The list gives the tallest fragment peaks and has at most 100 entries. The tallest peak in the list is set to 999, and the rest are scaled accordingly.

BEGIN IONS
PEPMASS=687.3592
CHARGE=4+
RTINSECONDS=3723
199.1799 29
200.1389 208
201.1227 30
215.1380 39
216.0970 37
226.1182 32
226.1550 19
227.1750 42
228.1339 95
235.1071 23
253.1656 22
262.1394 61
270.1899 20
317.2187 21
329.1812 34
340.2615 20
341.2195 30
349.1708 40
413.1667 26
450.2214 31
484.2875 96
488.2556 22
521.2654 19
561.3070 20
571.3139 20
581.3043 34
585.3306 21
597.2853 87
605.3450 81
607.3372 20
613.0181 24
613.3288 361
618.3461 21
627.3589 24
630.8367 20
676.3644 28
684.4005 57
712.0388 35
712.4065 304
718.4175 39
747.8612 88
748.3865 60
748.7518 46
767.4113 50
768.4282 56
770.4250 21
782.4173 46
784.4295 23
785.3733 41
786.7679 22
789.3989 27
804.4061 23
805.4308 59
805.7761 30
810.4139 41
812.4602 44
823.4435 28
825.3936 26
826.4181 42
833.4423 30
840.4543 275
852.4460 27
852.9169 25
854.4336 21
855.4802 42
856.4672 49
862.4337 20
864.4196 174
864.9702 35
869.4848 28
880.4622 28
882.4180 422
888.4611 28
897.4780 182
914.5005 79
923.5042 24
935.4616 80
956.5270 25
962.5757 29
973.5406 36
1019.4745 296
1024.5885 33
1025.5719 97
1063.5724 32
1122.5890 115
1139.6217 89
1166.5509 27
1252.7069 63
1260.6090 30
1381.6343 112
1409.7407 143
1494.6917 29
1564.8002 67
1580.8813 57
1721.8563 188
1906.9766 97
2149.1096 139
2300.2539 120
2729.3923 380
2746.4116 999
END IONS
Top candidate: LRVDEVQGKNLLTNFHGLDFTSDK, probability 99%
Bonds covered: 18 of 23
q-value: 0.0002
Protein: Small ribosomal subunit protein eS1 (RPS1, P40910)
Location: 86-109
Precursor neutral mass: 2745.408 Da
Identified fragments:
int(LL-CO)	199.1799
int(VQ-CO)	200.1389
int(LT)	215.1380
int(TN)	216.0970
int(LL)	227.1750
int(VQ)	228.1339
b2-NH3	253.1656
y2	262.1394
b2	270.1899
int(LTN)	329.1812
int(NLL)	341.2195
y3	349.1708
y4	450.2214
b4	484.2875
b10-H2O²⁺	561.3070
a5	585.3306
y5	597.2853
b5	613.3288
b11-NH3²⁺	618.3461
a6	684.4005
y19³⁺	712.0388
b6	712.4065
y13²⁺	747.8612
b14-NH3²⁺	782.4173
y14²⁺	804.4061
a7	812.4602
b7-NH3	823.4435
y7	825.3936
y22³⁺	826.4181
b7	840.4543
y15-NH3²⁺	852.9169
b15-H2O²⁺	855.4802
y8-H2O	864.4196
a8	869.4848
b8-NH3	880.4622
y8	882.4180
b8	897.4780
y9	1019.4745
b9	1025.5719
b10-NH3	1122.5890
b10	1139.6217
y10	1166.5509
b11	1252.7069
y12	1381.6343
b14	1580.8813
y15	1721.8563
y17	1906.9766
prec	2746.4116

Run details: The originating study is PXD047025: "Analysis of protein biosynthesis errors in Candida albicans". Species of origin: Candida albicans. Conditions of this sample: strain: T0; genotype: wild type; material: cells; medium: YPD; time: exponential phase (OD 1.0-1.5). Enzyme used for proteolysis: trypsin. Spectra from Q Exactive.